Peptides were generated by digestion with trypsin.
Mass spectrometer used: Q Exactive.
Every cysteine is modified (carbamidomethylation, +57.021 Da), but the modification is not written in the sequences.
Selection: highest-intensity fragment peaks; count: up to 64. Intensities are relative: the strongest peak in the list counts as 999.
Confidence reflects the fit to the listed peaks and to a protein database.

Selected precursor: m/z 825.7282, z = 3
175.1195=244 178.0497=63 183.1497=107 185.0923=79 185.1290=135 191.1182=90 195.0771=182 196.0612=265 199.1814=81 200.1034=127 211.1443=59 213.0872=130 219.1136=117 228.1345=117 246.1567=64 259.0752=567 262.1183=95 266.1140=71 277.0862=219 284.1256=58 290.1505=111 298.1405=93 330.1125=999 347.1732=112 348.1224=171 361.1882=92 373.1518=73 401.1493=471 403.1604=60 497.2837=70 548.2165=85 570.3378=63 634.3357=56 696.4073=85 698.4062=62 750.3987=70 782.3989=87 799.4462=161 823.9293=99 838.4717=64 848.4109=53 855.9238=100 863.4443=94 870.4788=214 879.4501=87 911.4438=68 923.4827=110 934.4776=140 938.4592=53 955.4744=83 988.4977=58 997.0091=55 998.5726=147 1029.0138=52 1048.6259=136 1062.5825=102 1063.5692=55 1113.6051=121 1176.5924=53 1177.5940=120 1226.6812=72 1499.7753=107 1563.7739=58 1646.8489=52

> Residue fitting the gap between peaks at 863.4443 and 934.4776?
A gap of 71.0333 fits alanine (A), residue mass 71.0371.

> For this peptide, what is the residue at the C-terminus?
Arginine, i.e. R.

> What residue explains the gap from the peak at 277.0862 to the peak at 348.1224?
The interval measures 71.0362 and matches alanine (A), residue mass 71.0371.

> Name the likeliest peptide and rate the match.
- EM(ox)AAFAQFGSELDKATQM(ox)QLAR: near certain

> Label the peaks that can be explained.
b3-18 = 330.11, b2-18 = 259.08, b4-18 = 401.15, y1 = 175.12, b2 = 277.09, y8-64 = 870.48, b3 = 348.12, y7-64 = 799.45, y9-64 = 998.57, y8 = 934.48, int LA = 185.13, b2-64 = 213.09, int AQ = 200.10, y10-64 = 1113.61, y10 = 1177.59, int AF = 219.11, int FAQ = 347.17, int AAF = 290.15, y17-64^2 = 923.48, y14-64 = 1499.78, y9 = 1062.58, y15^2 = 855.92, y15-64^2 = 823.93, y7 = 863.44, int AAFA = 361.19, int AF-28 = 191.12, y14^2 = 782.40, b5-18 = 548.22, y17^2 = 955.47, y11-64 = 1226.68, y14-64^2 = 750.40, y16-17^2 = 911.44, y2 = 246.16, y5-64 = 570.34, b3-64 = 284.13, y14 = 1563.77, y5 = 634.34, y18-64^2 = 997.01, y18^2 = 1029.01, y15-64 = 1646.85